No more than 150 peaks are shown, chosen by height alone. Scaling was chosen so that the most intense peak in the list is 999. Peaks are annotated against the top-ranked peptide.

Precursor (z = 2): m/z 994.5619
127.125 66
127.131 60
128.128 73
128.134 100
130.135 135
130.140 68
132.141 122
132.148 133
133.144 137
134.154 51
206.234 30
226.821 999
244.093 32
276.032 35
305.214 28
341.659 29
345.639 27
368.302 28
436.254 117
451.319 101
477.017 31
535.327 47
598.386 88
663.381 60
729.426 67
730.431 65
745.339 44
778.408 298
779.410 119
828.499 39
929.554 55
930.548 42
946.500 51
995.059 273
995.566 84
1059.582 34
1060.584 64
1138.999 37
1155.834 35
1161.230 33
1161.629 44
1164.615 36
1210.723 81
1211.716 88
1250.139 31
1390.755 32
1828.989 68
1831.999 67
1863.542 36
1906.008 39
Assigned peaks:
778.41 → b4
133.14 → reporter
130.14 → reporter
132.15 → reporter
132.14 → reporter
779.41 → b4 isotope
436.25 → b1
451.32 → y1
128.13 → reporter
1211.72 → y8 isotope
598.39 → y2
1210.72 → y8
128.13 → reporter
130.14 → reporter
729.43 → y3
127.13 → reporter
127.13 → reporter
663.38 → b3
929.55 → y5
946.50 → b6
134.15 → reporter
535.33 → b2
828.50 → y4
1059.58 → b7
1390.76 → b10
305.21 → tag ion
Plausible peptides:
#1 [TMTpro]-MVQDPAITVMFK[TMTpro]: 0.99
Modified residues: a TMTpro tag on the N-terminus and a TMTpro tag on K12 | Precursor mass error: -2.0 ppm | Intensity explained: 50% | Bonds covered: 10 of 11 | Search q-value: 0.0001 | Protein's organism: Bdellovibrio bacteriovorus | Precursor neutral mass: 1987.109 Da

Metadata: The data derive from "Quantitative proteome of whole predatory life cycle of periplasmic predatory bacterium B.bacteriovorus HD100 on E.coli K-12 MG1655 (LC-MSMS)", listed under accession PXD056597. Species of origin: Bdellovibrio bacteriovorus HD100. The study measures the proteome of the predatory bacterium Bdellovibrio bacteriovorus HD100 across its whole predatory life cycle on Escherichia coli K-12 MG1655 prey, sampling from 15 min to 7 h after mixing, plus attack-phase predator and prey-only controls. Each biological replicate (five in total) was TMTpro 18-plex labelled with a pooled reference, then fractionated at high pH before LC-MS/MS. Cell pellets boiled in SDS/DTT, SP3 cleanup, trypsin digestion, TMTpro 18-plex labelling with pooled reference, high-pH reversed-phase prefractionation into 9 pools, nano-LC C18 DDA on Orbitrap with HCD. Sample details: strain: HD100 and K-12 MG1655; material: cell pellet; genotype: wild type; medium: Ca/HEPES buffer. enzyme=trypsin. Data were collected on Orbitrap Fusion Lumos.